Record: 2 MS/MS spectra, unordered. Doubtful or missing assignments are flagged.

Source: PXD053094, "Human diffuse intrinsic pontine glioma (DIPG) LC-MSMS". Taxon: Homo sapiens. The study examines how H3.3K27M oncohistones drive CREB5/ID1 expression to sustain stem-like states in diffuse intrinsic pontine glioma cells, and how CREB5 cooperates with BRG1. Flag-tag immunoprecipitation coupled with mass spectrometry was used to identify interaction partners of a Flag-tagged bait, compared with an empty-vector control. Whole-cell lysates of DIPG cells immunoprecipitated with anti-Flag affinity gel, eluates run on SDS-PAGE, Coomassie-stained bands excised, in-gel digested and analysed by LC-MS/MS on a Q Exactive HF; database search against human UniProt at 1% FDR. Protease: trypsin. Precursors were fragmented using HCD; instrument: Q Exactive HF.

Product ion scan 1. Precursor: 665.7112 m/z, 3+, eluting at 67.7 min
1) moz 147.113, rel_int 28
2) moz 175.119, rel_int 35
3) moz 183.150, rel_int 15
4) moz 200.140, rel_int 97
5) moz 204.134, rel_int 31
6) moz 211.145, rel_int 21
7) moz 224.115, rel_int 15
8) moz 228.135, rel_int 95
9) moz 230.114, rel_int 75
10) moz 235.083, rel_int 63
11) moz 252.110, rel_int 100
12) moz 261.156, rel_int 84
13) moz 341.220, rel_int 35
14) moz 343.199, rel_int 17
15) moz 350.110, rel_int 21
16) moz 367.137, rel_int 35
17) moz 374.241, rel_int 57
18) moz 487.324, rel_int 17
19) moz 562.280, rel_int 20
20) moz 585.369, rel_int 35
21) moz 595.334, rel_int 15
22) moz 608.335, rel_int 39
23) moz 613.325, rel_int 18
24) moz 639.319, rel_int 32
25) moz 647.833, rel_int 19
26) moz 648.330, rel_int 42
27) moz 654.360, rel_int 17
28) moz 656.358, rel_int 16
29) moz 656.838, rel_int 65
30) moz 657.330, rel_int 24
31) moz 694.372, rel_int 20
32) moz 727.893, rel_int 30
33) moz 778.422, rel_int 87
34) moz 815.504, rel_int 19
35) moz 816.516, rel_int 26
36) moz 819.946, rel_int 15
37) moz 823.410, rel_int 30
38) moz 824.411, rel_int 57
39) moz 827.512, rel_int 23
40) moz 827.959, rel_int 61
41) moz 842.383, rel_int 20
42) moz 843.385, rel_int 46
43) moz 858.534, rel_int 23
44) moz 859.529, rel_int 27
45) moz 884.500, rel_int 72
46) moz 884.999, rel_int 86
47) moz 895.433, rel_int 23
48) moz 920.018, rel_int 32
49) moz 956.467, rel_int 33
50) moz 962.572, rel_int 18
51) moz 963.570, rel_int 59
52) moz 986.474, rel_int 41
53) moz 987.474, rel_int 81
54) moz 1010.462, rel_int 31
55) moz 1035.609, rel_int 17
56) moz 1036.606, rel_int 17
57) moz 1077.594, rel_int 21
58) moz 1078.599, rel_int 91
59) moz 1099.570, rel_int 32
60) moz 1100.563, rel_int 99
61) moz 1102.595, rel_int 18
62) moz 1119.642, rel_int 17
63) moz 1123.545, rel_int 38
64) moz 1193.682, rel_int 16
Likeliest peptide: [Carbamidomethyl]-VALVTFNSAAHNKPSLIR - favoured, 75%
Ions assigned:
| m/z | ion |
|---|---|
| 175.12 | y1 |
| 585.37 | y5 |
| 827.51 | y7 |
| 1035.61 | y9 |
| 1193.68 | y11 |
| 654.36 | y12++ |
| 727.89 | y13++ |
| 778.42 | y14++ |
| 827.96 | y15++ |
| 884.50 | y16++ |
| 920.02 | y17++ |
| 228.14 | b2 |
| 341.22 | b3 |
| 200.14 | a2 |
| 230.11 | internal SAA |
| 885.00 | y16++ M+1 |
| 1036.61 | y9 M+1 |

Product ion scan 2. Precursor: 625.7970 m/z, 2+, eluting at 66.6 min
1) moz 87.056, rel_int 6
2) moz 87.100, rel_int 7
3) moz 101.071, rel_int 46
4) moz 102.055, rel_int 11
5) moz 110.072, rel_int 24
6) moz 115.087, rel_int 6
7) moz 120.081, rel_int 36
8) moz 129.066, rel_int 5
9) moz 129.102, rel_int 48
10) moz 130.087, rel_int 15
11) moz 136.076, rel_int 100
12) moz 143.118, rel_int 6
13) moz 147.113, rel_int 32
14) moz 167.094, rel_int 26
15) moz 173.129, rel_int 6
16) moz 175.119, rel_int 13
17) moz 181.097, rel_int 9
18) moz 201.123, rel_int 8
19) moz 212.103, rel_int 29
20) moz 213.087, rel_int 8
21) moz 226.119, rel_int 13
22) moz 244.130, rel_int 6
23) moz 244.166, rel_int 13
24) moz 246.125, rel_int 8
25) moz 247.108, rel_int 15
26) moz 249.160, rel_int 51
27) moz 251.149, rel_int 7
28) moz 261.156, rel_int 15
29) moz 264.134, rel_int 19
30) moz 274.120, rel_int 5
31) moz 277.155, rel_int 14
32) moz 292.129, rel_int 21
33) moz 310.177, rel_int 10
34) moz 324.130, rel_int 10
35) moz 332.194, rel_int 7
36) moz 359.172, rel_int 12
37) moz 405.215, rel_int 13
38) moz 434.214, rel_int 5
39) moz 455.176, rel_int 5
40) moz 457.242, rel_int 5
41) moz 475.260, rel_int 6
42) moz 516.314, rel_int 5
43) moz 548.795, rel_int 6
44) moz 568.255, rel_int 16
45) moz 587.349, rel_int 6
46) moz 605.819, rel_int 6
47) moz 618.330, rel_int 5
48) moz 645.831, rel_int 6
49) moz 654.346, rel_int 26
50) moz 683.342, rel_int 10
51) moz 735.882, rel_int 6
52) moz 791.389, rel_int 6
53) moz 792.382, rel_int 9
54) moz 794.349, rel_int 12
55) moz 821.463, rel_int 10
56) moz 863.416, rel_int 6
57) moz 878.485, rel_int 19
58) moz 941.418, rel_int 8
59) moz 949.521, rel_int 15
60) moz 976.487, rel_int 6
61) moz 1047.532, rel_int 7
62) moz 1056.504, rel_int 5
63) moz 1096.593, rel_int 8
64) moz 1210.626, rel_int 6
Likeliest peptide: [Carbamidomethyl]-HEMLPEFYK - probable, 90%
Theoretical neutral mass: 1249.5801 Da
Intensity explained: 41%
Backbone bonds with an ion: 7 of 8
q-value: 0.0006
Organism: Homo sapiens
Ions assigned:
| m/z | ion |
|---|---|
| 147.11 | y1 |
| 310.18 | y2 |
| 457.24 | y3 |
| 683.34 | y5 |
| 1056.50 | y8 |
| 324.13 | b2 |
| 455.18 | b3 |
| 568.26 | b4 |
| 794.35 | b6 |
| 941.42 | b7 |
| 129.10 | y1-H2O |
| 130.09 | y1-NH3 |
| 167.09 | a1 |
| 102.06 | immonium E |
| 110.07 | immonium H |
| 120.08 | immonium F |
| 136.08 | immonium Y |